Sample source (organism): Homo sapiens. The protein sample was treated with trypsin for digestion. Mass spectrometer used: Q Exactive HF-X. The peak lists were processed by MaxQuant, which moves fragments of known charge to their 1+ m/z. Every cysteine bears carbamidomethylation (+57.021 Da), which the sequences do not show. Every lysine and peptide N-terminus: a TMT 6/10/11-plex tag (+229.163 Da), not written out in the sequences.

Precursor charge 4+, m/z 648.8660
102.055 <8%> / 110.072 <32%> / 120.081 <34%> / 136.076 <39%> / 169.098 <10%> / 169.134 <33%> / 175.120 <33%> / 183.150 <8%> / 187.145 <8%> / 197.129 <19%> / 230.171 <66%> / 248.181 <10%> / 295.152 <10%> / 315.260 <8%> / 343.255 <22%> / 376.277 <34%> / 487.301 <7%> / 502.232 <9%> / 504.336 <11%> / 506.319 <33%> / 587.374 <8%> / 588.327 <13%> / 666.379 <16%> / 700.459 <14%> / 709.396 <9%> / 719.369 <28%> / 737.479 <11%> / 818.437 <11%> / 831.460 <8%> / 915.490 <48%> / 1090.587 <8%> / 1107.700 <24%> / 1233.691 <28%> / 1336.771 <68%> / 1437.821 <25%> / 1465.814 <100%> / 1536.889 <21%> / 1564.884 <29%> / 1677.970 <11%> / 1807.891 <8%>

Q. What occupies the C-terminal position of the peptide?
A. Arginine, i.e. R.

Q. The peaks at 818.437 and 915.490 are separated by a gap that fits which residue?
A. gap=97.053; residue=proline (P); residue mass=97.053

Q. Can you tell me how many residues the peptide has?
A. 17 residues.

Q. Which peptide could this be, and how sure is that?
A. LYPFKNDEVLPVMYIHR (confidence 99%)

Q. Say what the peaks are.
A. y1 = 175.12; y4 = 588.33; y5 = 719.37; y6 = 818.44; y7 = 915.49; b1 = 343.26; b2 = 506.32; b5 = 1107.70; b7 = 1336.77; b8 = 1465.81; b9 = 1564.88; b10 = 1677.97; y2-NH3 = 295.15; a1 = 315.26; a8 = 1437.82; a9 = 1536.89; internal PV-CO = 169.13; internal PV = 197.13; internal PFKND = 831.46; E immonium = 102.06; H immonium = 110.07; F immonium = 120.08; Y immonium = 136.08; intact tag = 230.17

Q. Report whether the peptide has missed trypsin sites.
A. 1, namely after K5.

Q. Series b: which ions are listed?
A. b1, b2, b5, b7, b8, b9 and b10.

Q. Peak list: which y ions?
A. y1, y4, y5, y6 and y7.

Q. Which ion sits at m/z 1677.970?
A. m/z 1677.970 corresponds to b10, i.e. the first 10 residues (LYPFKNDEVL), charge 1+.